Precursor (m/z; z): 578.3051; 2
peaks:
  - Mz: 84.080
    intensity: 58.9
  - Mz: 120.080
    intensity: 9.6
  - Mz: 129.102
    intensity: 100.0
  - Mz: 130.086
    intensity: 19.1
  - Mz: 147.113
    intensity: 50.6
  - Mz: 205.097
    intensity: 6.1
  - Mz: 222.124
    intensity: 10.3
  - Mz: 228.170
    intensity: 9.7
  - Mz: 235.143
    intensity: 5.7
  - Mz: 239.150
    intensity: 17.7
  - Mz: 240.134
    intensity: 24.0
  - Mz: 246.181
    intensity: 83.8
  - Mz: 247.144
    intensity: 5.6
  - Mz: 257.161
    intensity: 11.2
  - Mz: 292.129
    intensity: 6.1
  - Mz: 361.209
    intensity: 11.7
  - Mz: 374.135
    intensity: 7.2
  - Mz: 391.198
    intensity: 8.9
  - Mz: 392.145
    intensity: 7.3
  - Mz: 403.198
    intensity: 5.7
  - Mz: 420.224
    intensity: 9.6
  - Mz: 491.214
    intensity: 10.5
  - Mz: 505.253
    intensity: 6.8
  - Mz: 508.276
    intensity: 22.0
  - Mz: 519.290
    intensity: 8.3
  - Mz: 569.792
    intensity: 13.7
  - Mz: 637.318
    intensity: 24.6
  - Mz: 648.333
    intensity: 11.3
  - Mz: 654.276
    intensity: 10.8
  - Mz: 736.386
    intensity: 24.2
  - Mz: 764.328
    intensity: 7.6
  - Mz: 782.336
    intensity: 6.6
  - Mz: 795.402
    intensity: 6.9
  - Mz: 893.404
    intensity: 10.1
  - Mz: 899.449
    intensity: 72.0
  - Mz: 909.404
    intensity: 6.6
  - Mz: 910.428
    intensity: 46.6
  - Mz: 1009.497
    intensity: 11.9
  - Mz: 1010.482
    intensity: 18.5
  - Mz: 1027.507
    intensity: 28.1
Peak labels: {"147.113": "y(1) +K", "246.181": "y(2) +V", "361.209": "y(3) +D", "508.276": "y(4) +F", "637.318": "y(5) +E", "736.386": "y(6) +V", "899.449": "y(7) +Y", "1027.507": "y(8) +Q", "257.161": "b(2) +KQ", "420.224": "b(3) +Y", "519.290": "b(4) +V", "648.333": "b(5) +E", "795.402": "b(6) +F", "910.428": "b(7) +D", "1009.497": "b(8) +V", "505.253": "b(8)++", "129.102": "y(1)-H2O", "130.086": "y(1)-NH3", "228.170": "y(2)-H2O", "1010.482": "y(8)-NH3", "239.150": "b(2)-H2O", "240.134": "b(2)-NH3", "403.198": "b(3)-NH3", "893.404": "b(7)-NH3", "569.792": "p-NH3++", "292.129": "internal-QY", "374.135": "internal-EFD-H2O", "391.198": "internal-QYV", "392.145": "internal-EFD", "491.214": "internal-VEFD", "84.080": "K-NH3 immonium", "120.080": "F immonium"}
First choice: KQYVEFDVK (secure, 99%)
PTMs: none
Formula: C54H82N12O16
Calculated monoisotopic mass: 1154.5972 Da
Precursor mass error: -1.3 ppm
Intensity explained: 93%
Order taken from the database: none

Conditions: The origin of the sample is Arabidopsis thaliana. The study asks how light and the E3 ligase COP1 control intron retention and nuclear detainment of intron-retained transcripts through the spliceosome during Arabidopsis seedling photomorphogenesis. For this proteomics part, tagged dominant cop1-6 suppressor proteins (DCS1–DCS6) were immunoprecipitated from overexpression lines, and co-purified proteins were identified to define the DCS interactomes and their links to the spliceosome. Proteins were proteolysed with trypsin. The spectra come from Orbitrap Fusion, and fragmentation was by HCD.